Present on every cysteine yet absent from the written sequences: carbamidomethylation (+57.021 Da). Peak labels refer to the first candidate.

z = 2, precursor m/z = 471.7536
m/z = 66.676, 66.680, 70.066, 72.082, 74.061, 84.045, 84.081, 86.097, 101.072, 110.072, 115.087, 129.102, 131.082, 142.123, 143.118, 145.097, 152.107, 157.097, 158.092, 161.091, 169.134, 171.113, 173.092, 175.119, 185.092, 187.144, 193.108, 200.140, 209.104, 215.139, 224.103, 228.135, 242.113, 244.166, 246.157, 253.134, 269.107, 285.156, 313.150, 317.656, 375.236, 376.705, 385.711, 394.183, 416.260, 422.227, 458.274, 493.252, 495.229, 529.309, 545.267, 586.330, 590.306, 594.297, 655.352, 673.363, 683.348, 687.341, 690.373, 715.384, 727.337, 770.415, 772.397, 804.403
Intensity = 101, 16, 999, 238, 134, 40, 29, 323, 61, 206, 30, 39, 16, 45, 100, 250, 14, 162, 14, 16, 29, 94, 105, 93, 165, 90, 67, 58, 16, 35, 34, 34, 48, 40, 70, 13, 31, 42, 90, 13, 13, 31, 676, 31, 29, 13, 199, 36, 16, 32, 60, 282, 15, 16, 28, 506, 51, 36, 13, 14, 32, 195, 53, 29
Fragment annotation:
y1 +R	175.119
y4 +PSV	458.274
y5 +A	529.309
y6 +G	586.330
y7 +S	673.363
y8 +P	770.415
y8^2	385.711
b2 +TA	173.092
y1-NH3	158.092
y6-NH3^2	285.156
y7-H2O	655.352
y8-H2O^2	376.705
a1	74.061
a2	145.097
int. PS-CO	157.097
int. PS	185.092
int. PSG-H2O	224.103
int. PSG	242.113
int. APSG	313.150
immonium P	70.066
immonium V	72.082
Call: TAPSGAPSVR - 99%
PTMs: none | Molecular formula: C39H67N13O14 | Monoisotopic mass: 941.4930 Da | Bond coverage: 6 of 9 | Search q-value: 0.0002 | From protein: Lipoprotein (MXAN_5739, Q1D0E7) | Location: 158-167 | Protein's organism: Myxococcus xanthus

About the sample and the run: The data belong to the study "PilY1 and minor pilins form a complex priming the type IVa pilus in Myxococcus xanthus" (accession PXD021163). The sample was obtained from Myxococcus xanthus DK 1622. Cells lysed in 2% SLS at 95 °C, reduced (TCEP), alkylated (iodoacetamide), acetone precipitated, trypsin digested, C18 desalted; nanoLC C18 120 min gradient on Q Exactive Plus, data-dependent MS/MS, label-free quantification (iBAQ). Conditions of this sample: strain: DK1622 derivative. The proteins were cleaved with trypsin.